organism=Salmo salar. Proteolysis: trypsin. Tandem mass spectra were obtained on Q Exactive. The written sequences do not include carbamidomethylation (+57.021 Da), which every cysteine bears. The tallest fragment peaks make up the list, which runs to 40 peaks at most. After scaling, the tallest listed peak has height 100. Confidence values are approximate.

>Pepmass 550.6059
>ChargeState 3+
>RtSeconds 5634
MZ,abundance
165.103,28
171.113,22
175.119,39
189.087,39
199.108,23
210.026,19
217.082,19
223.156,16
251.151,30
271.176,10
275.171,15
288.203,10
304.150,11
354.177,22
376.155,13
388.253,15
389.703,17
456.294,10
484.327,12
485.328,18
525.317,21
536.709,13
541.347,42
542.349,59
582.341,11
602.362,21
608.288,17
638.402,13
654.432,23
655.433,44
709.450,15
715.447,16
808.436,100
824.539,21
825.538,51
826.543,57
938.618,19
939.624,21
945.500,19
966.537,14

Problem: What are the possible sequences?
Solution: SEDLM[+15.9949]LHPEFFLR (0.99)

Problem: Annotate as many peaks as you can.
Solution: [(808.44, "y6"), (189.09, "a2"), (175.12, "y1"), (945.50, "y7"), (217.08, "b2"), (376.16, "internal DLM[+15.9949]"), (582.34, "y4"), (271.18, "y2-NH3"), (288.20, "y2")]

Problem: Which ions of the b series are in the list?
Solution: b2.

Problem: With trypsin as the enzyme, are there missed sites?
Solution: Missed cleavages: none.

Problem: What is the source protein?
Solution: Complement component C8 beta chain (c8b, A0A1S3R506), residues 959 to 971.